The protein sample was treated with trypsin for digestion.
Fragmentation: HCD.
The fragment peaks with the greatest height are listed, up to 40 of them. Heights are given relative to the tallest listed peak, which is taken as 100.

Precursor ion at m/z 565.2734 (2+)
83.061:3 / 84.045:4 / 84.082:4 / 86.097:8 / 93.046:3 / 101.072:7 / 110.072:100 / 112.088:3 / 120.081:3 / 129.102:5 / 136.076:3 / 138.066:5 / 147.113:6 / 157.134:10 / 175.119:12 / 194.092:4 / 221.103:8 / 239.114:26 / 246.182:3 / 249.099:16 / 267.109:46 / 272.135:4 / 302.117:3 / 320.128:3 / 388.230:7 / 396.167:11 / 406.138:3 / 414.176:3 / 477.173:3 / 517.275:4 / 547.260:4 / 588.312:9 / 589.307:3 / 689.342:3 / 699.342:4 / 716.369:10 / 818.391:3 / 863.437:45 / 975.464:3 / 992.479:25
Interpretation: HEFQAEVNR (99%)
Chemical formula: C48H72N16O16
Explained intensity: 79%
Bond coverage: 7 of 8
Precursor neutral mass: 1128.532 Da
Fragment matches:
imm. H: 110.072
b(2): 267.109
y(7): 863.437
a(2): 239.114
y(8): 992.479
b(2)-H2O: 249.099
y(1): 175.119
b(3)-H2O: 396.167
y(6): 716.369
y(5): 588.312
imm. Q: 101.072
y(3): 388.230
imm. E-H2O: 84.045
y(2)-NH3: 272.135
y(4): 517.275
y(6)-NH3: 699.342
b(3): 414.176
imm. F: 120.081
imm. R-NH3: 112.088